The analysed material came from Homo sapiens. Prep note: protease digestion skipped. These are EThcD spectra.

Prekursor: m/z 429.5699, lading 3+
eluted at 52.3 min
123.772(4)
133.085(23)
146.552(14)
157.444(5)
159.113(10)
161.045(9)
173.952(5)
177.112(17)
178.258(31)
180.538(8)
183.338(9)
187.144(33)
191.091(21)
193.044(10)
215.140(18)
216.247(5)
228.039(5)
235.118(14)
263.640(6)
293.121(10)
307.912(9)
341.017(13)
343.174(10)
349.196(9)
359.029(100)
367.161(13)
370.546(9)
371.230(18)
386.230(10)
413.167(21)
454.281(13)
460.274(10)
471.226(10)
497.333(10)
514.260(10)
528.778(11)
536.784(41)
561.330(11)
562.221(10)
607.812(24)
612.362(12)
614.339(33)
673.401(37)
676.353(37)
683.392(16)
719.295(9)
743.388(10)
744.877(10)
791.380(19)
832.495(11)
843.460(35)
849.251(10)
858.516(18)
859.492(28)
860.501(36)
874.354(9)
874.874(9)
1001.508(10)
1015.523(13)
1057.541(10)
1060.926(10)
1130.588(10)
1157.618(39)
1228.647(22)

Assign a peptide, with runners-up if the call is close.
TIIDTDDLPRK - 99%

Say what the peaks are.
[(536.784, "y9++"), (1157.618, "c10"), (676.353, "c6"), (187.144, "a2"), (791.380, "c7"), (215.140, "b2"), (612.362, "z5"), (561.330, "c5"), (528.778, "z9++"), (497.333, "z4"), (460.274, "c4"), (1001.508, "c9")]

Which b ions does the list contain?
b2.

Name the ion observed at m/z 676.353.
m/z: 676.353 | Ion: c6 | Description: the first 6 residues (TIIDTD), charge 1+

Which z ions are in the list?
z4, z5 and z9.